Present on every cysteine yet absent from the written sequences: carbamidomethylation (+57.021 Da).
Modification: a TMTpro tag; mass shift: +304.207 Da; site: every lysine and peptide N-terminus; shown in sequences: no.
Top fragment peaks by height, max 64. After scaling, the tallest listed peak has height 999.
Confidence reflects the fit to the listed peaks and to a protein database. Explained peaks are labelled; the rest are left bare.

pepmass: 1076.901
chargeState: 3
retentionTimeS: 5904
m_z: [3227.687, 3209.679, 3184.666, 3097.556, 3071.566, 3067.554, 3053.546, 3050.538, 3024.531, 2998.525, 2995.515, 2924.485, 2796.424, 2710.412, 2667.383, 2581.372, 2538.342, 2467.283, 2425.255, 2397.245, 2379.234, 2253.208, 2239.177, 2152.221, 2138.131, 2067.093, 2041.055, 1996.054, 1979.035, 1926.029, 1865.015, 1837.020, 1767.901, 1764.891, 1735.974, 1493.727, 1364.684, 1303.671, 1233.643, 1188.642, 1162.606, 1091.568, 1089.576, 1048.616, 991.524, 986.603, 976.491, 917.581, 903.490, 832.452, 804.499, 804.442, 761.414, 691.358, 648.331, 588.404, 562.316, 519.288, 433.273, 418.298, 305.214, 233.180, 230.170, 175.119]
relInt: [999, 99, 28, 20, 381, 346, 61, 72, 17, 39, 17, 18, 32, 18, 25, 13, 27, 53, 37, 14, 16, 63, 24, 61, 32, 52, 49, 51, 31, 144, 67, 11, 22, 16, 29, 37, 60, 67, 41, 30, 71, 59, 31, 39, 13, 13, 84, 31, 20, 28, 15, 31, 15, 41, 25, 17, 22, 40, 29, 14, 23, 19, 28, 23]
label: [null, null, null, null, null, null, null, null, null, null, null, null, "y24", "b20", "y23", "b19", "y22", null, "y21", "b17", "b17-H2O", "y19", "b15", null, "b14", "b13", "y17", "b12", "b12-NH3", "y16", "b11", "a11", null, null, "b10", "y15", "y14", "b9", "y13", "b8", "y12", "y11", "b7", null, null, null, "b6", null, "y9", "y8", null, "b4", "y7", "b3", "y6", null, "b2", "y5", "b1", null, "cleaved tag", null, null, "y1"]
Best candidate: QEELGDLVDKEMAATSAAIEAATTR
Probability correct: 0.99
PTMs: only the fixed ones | From protein: Huntingtin interacting protein 1 (Hip1, A0ABK0LGQ7) | Protein's organism: Rattus norvegicus | Observed mass: 3227.681 Da | Order taken from the database: G5-D6, A21-T24

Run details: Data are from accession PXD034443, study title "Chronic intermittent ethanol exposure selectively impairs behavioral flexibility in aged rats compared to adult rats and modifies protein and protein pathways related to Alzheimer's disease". Sampled organism(s): Rattus norvegicus. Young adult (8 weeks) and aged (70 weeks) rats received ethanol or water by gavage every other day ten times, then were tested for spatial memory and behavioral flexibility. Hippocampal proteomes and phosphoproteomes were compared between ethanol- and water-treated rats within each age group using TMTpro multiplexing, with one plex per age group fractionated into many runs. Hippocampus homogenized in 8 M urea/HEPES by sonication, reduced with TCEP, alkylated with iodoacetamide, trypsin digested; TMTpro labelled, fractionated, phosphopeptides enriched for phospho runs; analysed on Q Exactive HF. Protease: trypsin. The instrument was Q Exactive HF.